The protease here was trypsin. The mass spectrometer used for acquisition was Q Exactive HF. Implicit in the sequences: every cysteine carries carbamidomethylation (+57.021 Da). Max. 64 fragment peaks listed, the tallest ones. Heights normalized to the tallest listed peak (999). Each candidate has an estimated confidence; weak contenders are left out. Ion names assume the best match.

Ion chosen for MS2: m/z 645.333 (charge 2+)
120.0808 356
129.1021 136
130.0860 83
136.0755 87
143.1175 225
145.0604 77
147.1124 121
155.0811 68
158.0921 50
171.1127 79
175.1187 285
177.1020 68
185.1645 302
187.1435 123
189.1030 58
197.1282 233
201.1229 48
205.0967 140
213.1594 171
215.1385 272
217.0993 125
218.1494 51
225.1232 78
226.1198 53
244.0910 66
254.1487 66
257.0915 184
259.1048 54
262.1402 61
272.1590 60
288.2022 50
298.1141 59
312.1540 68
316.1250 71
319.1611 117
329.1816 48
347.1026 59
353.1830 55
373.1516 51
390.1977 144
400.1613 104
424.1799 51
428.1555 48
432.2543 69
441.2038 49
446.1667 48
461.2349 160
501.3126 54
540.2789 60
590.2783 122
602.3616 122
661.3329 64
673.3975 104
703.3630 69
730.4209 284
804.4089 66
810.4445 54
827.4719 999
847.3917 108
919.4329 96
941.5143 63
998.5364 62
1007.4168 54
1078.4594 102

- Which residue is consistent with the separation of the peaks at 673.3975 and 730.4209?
  Observed difference: 57.0234. Matching residue: glycine (G). Residue mass: 57.0215.

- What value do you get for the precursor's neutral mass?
  The value is 1288.651 Da, the product of (m/z − 1.00728) and 2.

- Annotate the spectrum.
  175.1187 = y1 +R, 288.2022 = y2 +L, 501.3126 = y4 +NV, 602.3616 = y5 +T, 673.3975 = y6 +A, 730.4209 = y7 +G, 827.4719 = y8 +P, 941.5143 = y9 +N, 998.5364 = y10 +G, 205.0967 = b2 +FG, 158.0921 = y1-17, 810.4445 = y8-17, 446.1667 = b5-17, 177.1020 = a2, 226.1198 = internal-PGA, 259.1048 = internal-SGN, 316.1250 = internal-GSGN, 540.2789 = internal-PGATNV, 120.0808 = immonium F

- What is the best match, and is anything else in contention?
  1. FGSGNPGATNVLR (99%)

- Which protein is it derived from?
  Glycerol-3-phosphate acyltransferase (plsY, B4EW52, Proteus mirabilis), residues 36 to 48.

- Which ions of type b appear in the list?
  b2.